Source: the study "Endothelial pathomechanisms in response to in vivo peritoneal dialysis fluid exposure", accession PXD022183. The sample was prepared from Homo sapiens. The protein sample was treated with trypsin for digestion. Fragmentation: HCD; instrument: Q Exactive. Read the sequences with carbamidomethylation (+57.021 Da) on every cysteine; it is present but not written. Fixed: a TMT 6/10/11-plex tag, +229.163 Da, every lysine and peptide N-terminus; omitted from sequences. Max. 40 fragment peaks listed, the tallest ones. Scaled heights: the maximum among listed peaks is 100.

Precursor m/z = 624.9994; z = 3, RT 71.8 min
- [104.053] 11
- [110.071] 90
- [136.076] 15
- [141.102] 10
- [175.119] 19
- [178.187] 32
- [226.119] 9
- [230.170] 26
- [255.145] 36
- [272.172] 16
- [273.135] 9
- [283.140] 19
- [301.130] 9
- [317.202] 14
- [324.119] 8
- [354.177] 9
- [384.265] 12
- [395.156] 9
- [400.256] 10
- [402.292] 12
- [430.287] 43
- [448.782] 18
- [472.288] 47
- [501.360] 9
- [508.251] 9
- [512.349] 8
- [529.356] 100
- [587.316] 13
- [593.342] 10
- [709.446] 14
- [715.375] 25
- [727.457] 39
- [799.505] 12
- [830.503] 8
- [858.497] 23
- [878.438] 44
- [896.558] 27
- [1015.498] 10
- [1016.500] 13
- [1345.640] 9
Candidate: SIVPTMHYQDSLPR
Assignment confidence: near certain, 99%
Mods: only the fixed ones; Formula: C80[13C]4H134N21[15N]O24S; Calculated monoisotopic mass: 1871.9767 Da; Precursor error: -0.2 ppm; Explained intensity: 76%; Backbone bonds with an ion: 11 of 13; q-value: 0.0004; Protein: Carnitine O-palmitoyltransferase 2, mitochondrial (CPT2, P23786); Organism: Homo sapiens; Precursor neutral mass: 1871.976 Da
Peaks accounted for:
- [104.053] 11 Imm-M
- [110.071] 90 Imm-H
- [136.076] 15 Imm-Y
- [141.102] 10 none
- [175.119] 19 y1
- [178.187] 32 none
- [226.119] 9 none
- [230.170] 26 whole tag
- [255.145] 36 y2-NH3
- [272.172] 16 y2
- [273.135] 9 HY-CO internal
- [283.140] 19 none
- [301.130] 9 HY internal
- [317.202] 14 b1
- [324.119] 8 none
- [354.177] 9 none
- [384.265] 12 none
- [395.156] 9 none
- [400.256] 10 none
- [402.292] 12 a2
- [430.287] 43 b2
- [448.782] 18 none
- [472.288] 47 y4
- [501.360] 9 a3
- [508.251] 9 y8(2+)
- [512.349] 8 none
- [529.356] 100 b3
- [587.316] 13 y5
- [593.342] 10 none
- [709.446] 14 b5-H2O
- [715.375] 25 y6
- [727.457] 39 b5
- [799.505] 12 none
- [830.503] 8 a6
- [858.497] 23 b6
- [878.438] 44 y7
- [896.558] 27 none
- [1015.498] 10 y8
- [1016.500] 13 y8+i
- [1345.640] 9 none